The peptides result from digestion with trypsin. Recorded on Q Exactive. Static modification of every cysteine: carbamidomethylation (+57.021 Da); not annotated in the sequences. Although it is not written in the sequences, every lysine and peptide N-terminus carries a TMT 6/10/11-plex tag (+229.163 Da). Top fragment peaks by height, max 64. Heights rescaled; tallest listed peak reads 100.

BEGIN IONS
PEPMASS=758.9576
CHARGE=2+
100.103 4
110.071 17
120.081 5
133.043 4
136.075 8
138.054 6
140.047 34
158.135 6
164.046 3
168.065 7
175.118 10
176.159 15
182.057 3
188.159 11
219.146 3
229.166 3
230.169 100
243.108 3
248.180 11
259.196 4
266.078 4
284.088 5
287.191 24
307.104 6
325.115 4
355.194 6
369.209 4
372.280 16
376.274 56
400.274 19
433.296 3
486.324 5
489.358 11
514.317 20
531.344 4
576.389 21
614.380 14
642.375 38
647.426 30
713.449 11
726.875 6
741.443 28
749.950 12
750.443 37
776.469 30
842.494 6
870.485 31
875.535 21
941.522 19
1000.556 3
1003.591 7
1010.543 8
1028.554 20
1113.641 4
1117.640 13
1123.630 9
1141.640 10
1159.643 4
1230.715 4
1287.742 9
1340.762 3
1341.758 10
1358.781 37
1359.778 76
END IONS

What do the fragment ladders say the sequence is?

With m/z 758.9576 and charge 2+, the precursor has a neutral mass of 1515.901 Da.

y ladder (C-terminus first), start = water + proton (19.018):
y1 376.274: +357.256 = K(+229.16)
y2 489.358: +113.084 = L/I
y3 576.389: +87.031 = S
y4 647.426: +71.037 = A
y5 776.469: +129.043 = E
y6 875.535: +99.066 = V
y7 1003.591: +128.056 = Q
y8 1117.640: +114.049 = N
y9 1230.715: +113.075 = L/I
Whole peptide (MH+) minus the last y ion: 286.19 = G with the terminal +229.16

b series, N-terminal end first, starting from the mass of a proton (1.007):
b1 287.191: +286.184 = G with the terminal +229.16
b2 400.274: +113.083 = L/I
b3 514.317: +114.043 = N
b4 642.375: +128.058 = Q
b5 741.443: +99.068 = V
b6 870.485: +129.042 = E
b7 941.522: +71.037 = A
b8 1028.554: +87.032 = S
b9 1141.640: +113.086 = L/I
From the final b ion to the full peptide (MH+, water subtracted): 357.26 = K(+229.16)

Record: peptide GLNQVEASIK, matched; mass 1515.903 Da, calculated. Telling L from I takes more than these masses.

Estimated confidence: 99%
Peak identities:
230.169	intact tag
243.108	int NQ
259.196	a1
287.191	b1
372.280	a2
376.274	y1
400.274	b2
486.324	a3
489.358	y2
514.317	b3
576.389	y3
614.380	a4
642.375	b4
647.426	y4
713.449	a5
741.443	b5
749.950	prec-H2O(2+)
750.443	prec-NH3(2+)
776.469	y5
842.494	a6
870.485	b6
875.535	y6
941.522	b7
1000.556	a8
1003.591	y7
1010.543	b8-H2O
1028.554	b8
1113.641	a9
1117.640	y8
1123.630	b9-H2O
1141.640	b9
1230.715	y9